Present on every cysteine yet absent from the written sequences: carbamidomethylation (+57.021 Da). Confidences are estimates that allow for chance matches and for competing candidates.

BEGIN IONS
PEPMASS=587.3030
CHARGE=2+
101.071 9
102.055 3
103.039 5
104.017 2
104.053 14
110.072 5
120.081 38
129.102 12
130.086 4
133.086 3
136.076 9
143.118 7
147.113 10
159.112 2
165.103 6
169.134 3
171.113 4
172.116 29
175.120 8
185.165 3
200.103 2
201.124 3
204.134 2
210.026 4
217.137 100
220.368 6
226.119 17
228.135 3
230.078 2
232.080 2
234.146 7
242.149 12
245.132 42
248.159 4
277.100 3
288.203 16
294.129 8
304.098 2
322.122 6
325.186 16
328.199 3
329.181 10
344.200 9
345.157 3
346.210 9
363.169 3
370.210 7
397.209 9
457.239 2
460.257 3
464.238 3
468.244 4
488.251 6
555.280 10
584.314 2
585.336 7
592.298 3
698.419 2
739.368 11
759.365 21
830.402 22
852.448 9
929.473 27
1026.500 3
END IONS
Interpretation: MIVAGFSAYSK [99%]
Elemental formula: C54H84N12O15S | Calculated monoisotopic mass: 1172.5900 Da | Explained intensity: 58% | Precursor neutral mass: 1172.591 Da | Order not fixed by the main ion series: M1-I2, G5-F6
Assigned peaks: immonium M = 104.053, immonium F = 120.081, y1-H2O = 129.102, y1-NH3 = 130.086, immonium Y = 136.076, internal VA-CO = 143.118, y1 = 147.113, internal VA = 171.113, a2 = 217.137, internal VAG = 228.135, y2 = 234.146, b2 = 245.132, b3 = 344.200, internal AGFS = 363.169, y3 = 397.209, y4 = 468.244, y5 = 555.280, y7 = 759.365, y8 = 830.402, y9 = 929.473

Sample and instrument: The proteins were cleaved with trypsin. Spectra were acquired on Orbitrap Fusion. Peaks come from MaxQuant's processed lists, in which most multiply charged fragments are given as 1+.